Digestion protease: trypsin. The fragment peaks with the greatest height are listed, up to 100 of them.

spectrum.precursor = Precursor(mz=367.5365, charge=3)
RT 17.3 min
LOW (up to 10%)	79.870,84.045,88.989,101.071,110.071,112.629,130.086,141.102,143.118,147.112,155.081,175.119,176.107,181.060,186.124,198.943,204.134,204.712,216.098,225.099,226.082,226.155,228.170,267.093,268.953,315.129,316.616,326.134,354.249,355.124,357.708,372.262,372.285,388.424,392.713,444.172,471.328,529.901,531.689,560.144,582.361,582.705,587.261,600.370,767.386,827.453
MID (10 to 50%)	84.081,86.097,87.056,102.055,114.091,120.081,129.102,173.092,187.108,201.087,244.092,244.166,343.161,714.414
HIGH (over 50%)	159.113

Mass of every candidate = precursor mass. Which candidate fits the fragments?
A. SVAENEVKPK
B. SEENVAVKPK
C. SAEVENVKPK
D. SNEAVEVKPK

Option: A; peptide: SVAENEVKPK.

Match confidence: secure, 99%
Interpreted peaks:
| m/z | ion |
|---|---|
| 159.113 | a2 |
| 129.102 | y1-18 |
| 244.166 | y2 |
| 173.092 | AE-28 internal |
| 84.081 | imm(K-17) |
| 714.414 | y6 |
| 87.056 | imm(N) |
| 102.055 | imm(E) |
| 201.087 | AE internal |
| 244.092 | EN internal |
| 187.108 | b2 |
| 343.161 | NEV internal |
| 147.112 | y1 |
| 372.262 | y3 |
| 84.045 | imm(E-18) |
| 471.328 | y4 |
| 226.155 | y2-18 |
| 130.086 | y1-17 |
| 600.370 | y5 |
| 228.170 | VK internal |
| 226.082 | EN-18 internal |
| 582.361 | y5-18 |
| 216.098 | EN-28 internal |
| 444.172 | AENE internal |
| 354.249 | y3-18 |
| 315.129 | AEN internal |
| 357.708 | y6^2 |